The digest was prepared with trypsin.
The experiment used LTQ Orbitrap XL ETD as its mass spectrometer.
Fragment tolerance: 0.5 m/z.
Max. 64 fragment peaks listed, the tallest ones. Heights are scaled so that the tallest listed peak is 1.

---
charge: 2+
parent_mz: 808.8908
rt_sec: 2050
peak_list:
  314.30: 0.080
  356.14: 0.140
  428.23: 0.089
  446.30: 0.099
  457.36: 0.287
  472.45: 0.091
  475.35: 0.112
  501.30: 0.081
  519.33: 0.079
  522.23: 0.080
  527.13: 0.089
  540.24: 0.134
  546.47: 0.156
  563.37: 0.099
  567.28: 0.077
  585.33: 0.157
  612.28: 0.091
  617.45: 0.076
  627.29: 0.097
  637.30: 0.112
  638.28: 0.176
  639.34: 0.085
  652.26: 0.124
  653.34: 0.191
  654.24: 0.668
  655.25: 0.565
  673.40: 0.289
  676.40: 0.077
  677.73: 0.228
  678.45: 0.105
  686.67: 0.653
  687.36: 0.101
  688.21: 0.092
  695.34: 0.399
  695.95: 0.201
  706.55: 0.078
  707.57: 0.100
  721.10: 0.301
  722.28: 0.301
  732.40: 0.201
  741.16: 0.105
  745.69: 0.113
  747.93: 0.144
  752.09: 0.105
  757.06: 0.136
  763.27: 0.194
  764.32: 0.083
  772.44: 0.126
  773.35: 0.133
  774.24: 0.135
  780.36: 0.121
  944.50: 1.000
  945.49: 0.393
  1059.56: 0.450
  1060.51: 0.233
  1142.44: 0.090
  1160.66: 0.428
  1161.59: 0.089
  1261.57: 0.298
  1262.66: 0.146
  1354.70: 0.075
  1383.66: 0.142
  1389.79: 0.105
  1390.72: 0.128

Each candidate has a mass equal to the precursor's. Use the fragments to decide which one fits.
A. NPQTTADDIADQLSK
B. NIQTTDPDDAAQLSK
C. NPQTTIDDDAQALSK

B
A count of matched b and y ions gives 6 for A, 17 for B and 7 for C.

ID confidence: confident
Peak identities: 356.14 (b3) | 457.36 (b4 or y4-H2O) | 475.35 (y4) | 540.24 (b5-H2O) | 546.47 (y5) | 617.45 (y6) | 673.40 (b6) | 695.34 (y13^2) | 732.40 (y7) | 752.09 (y14^2) | 944.50 (y9) | 945.49 (y9 isotope) | 1059.56 (y10) | 1060.51 (y10 isotope) | 1160.66 (y11) | 1161.59 (y11 isotope) | 1261.57 (y12) | 1262.66 (y12 isotope) | 1383.66 (b13) | 1389.79 (y13)